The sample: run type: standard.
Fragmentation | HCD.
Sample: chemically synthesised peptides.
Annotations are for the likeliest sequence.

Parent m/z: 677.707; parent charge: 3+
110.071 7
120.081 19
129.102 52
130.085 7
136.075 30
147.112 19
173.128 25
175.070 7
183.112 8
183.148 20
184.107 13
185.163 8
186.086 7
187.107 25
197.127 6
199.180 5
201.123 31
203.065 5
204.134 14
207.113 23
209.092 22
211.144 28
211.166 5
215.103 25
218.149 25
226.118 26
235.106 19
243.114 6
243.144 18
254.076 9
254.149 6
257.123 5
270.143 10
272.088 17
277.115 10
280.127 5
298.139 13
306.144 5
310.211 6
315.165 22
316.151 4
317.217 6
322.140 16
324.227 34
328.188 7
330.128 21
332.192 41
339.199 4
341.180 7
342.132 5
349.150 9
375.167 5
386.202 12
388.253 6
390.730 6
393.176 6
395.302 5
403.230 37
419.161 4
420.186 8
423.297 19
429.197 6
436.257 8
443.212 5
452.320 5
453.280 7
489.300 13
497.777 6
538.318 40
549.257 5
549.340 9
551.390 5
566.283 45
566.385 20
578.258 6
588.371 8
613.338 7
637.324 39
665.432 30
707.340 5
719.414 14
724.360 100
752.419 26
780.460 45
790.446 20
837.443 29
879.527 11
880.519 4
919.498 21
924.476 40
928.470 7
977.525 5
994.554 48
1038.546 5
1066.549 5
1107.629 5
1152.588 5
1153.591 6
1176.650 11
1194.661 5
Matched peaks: y1 at 147.112, y2 at 218.149, y3 at 332.192, y4 at 403.230, y6 at 637.324, y7 at 724.360, y8 at 837.443, y9 at 924.476, y11 at 1152.588, b2 at 243.144, b4 at 453.280, b6 at 665.432, b7 at 780.460, b7 2+ at 390.730, b8 at 879.527, b9 at 994.554, b9 2+ at 497.777, b10 at 1107.629, b11 at 1194.661, y1-H2O at 129.102, y1-NH3 at 130.085, y2-NH3 at 201.123, y3-NH3 at 315.165, y4-NH3 at 386.202, y7-NH3 at 707.340, b2-NH3 at 226.118, b4-NH3 at 436.257, b5-NH3 at 549.340, b9-NH3 at 977.525, b11-H2O at 1176.650, int(PL-CO) at 183.148, int(AN) at 186.086, int(VD-CO) at 187.107, int(AY-CO) at 207.113, int(PL) at 211.144, int(VD) at 215.103, int(AY) at 235.106, int(ANA) at 257.123, int(DLS-H2O) at 298.139, int(AYA) at 306.144, int(DLS) at 316.151, int(SAY) at 322.140, int(PLL) at 324.227, int(LVD) at 328.188, int(DVD) at 330.128, int(YAN) at 349.150, int(SAYA) at 393.176, int(AYAN) at 420.186, int(PLLV) at 423.297, int(VDVD) at 429.197, int(DVDL) at 443.212, int(KPLL) at 452.320, int(PLLVD) at 538.318, imm(Y) at 136.075, y11 isotope at 1153.591
Interpretation: NKPLLVDVDLSLSAYANAK
Conf.: 0.99
Modified residues: none
Molecular formula: C91H151N23O29
Theoretical neutral mass: 2030.1048 Da
Explained intensity: 70%
Bonds covered: 14 of 18
Neutral mass: 2030.099 Da